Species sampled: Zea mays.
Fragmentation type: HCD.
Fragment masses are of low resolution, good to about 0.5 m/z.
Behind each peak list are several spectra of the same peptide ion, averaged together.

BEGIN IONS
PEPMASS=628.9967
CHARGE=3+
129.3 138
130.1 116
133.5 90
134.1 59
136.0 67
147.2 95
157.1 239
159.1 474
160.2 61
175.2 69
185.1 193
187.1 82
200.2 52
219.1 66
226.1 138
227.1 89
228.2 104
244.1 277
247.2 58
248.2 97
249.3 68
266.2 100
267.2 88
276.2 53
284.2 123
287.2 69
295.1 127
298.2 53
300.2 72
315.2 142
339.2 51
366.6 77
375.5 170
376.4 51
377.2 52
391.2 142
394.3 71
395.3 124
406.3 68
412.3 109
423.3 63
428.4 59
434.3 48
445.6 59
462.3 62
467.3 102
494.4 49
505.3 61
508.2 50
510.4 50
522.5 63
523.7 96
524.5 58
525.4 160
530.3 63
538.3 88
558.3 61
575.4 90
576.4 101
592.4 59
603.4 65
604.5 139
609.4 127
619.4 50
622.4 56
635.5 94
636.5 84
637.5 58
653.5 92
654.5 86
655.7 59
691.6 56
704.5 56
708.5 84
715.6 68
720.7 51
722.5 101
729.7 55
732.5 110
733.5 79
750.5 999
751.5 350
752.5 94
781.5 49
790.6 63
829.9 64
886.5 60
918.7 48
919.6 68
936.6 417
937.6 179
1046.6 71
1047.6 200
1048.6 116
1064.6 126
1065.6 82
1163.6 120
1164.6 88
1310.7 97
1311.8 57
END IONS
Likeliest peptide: IADQFFVQWPQLQHK (confidence 0.99)
Molecular formula: C90H129N23O22
Monoisotopic mass: 1883.9683 Da
Intensity explained: 49%
Assignments:
- 129.3: y1-H2O
- 147.2: y1
- 159.1: imm(W)
- 185.1: b2
- 266.2: y2-H2O
- 284.2: y2
- 300.2: b3
- 394.3: y3-H2O
- 395.3: y3-NH3
- 412.3: y3
- 428.4: b4
- 525.4: y4
- 558.3: b5-NH3
- 575.4: b5
- 635.5: y5-H2O
- 653.5: y5
- 704.5: b6-H2O
- 722.5: b6
- 729.7: y11++
- 732.5: y6-H2O
- 750.5: y6
- 751.5: y6 iso1
- 886.5: y14++
- 936.6: y7
- 937.6: y7 iso1
- 1047.6: y8-NH3
- 1048.6: y8-NH3 iso1
- 1064.6: y8
- 1065.6: y8 iso1
- 1163.6: y9
- 1164.6: y9 iso1
- 1310.7: y10
- 1311.8: y10 iso1